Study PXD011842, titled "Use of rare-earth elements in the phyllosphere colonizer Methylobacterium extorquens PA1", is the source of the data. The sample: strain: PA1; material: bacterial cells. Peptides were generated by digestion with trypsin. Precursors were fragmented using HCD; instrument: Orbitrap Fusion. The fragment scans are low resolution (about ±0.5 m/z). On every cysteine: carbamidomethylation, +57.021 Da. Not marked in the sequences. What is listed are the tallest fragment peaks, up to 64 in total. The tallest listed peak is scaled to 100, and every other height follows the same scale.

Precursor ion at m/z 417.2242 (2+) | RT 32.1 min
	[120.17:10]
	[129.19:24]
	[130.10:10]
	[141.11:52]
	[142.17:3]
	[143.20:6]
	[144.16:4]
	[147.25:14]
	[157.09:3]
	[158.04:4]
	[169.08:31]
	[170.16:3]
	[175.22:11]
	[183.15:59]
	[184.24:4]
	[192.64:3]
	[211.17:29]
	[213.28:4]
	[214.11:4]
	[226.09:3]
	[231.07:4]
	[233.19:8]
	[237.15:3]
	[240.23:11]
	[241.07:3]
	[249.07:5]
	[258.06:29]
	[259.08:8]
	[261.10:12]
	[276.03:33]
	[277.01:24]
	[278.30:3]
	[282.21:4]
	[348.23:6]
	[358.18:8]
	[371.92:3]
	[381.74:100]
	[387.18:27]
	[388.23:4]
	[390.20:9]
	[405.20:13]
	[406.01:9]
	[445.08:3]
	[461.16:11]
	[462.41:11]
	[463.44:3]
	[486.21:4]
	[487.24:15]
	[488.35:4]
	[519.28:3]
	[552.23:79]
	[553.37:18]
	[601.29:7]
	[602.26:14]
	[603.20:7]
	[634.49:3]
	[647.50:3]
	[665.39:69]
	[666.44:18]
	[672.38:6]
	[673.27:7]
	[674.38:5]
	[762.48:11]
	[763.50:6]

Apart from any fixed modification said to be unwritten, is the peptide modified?
No reportable modification.

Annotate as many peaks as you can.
[(120.17, "imm(F)"), (129.19, "y1-H2O+"), (141.11, "a2+"), (147.25, "y1+"), (169.08, "b2+"), (258.06, "y2-H2O+"), (276.03, "y2+"), (282.21, "b3+"), (381.74, "y6++"), (387.18, "y3-H2O+"), (405.20, "y3+"), (552.23, "y4+"), (553.37, "y4+ 13C"), (665.39, "y5+"), (666.44, "y5+ 13C"), (762.48, "y6+"), (763.50, "y6+ 13C")]

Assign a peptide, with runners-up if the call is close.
{"APLFEEK": "99%"}

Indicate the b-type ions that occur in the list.
b2 and b3.

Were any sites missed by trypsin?
It has none.

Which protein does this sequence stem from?
Trigger factor (tig, A9W5F4), residues 417 to 423.